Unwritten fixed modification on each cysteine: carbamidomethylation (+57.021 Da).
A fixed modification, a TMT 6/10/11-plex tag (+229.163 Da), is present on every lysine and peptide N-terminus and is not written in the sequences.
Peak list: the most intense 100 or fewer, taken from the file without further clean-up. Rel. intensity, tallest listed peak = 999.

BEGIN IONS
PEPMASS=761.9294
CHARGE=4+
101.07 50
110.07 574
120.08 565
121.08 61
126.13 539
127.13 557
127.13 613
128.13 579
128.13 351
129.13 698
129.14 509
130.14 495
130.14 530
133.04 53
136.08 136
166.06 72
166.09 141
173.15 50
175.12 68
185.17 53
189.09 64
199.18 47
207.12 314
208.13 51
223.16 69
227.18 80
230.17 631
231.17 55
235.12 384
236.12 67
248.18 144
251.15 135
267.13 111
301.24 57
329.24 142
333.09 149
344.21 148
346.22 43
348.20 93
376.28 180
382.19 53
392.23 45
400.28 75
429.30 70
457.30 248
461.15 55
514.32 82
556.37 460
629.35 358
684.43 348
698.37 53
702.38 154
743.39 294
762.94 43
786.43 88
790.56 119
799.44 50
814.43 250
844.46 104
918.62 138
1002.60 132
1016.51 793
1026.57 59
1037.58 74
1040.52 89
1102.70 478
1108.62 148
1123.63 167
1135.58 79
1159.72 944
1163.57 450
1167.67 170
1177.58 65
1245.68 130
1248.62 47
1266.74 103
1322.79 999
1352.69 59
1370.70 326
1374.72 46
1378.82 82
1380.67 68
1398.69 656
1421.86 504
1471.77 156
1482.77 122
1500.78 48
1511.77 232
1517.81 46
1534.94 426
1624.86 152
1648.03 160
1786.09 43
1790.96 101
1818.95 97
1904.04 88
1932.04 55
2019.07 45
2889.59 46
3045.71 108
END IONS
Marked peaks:
- immonium Q, 101.07
- immonium H, 110.07
- immonium F, 120.08
- immonium F 13C, 121.08
- reporter ion, 126.13
- reporter ion, 127.13
- reporter ion, 127.13
- reporter ion, 128.13
- reporter ion, 128.13
- reporter ion, 129.13
- reporter ion, 129.14
- reporter ion, 130.14
- reporter ion, 130.14
- immonium C(cam), 133.04
- immonium Y, 136.08
- LL-CO internal, 199.18
- PH-CO internal, 207.12
- PH-CO internal 13C, 208.13
- HL-CO internal, 223.16
- LL internal, 227.18
- intact tag, 230.17
- intact tag 13C, 231.17
- PH internal, 235.12
- PH internal 13C, 236.12
- HL internal, 251.15
- CGD internal, 333.09
- b1+, 344.21
- PHL internal, 348.20
- y1+, 376.28
- FPH internal, 382.19
- a2+, 429.30
- b2+, 457.30
- QCGD internal, 461.15
- b3+, 556.37
- b4+, 684.43
- y3+, 790.56
- b5+, 844.46
- y5+, 918.62
- b7+, 1016.51
- y7+, 1102.70
- a8+, 1135.58
- y8+, 1159.72
- b8+, 1163.57
- y9+, 1322.79
- y10+, 1421.86
- y11+, 1534.94
- y12+, 1648.03
Proposed peptide: NLVQCGDFPHLLVYGPSGAGKK, secure
PTMs: only the fixed ones
Calculated mass: 3043.6886 Da
Error: -0.0 ppm
Share of listed intensity explained: 71%
From protein: Replication factor C subunit 3 (RFC3, P40938)
Organism: Homo sapiens
Measured neutral mass: 3043.688 Da
Residues the ladder does not order: G6-D7, P9-H10, P16-S17, G18-A19, G20-K21

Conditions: In terms of species, the sample is from Homo sapiens. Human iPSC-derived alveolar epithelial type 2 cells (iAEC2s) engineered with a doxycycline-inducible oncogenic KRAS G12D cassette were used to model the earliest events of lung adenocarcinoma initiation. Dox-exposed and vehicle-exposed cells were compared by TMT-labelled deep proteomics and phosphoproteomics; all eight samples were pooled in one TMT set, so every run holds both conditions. Proteins were digested with trypsin. The experiment used Q Exactive HF-X as its mass spectrometer. Fragment peaks have been charge-reduced to 1+ wherever their charge could be determined.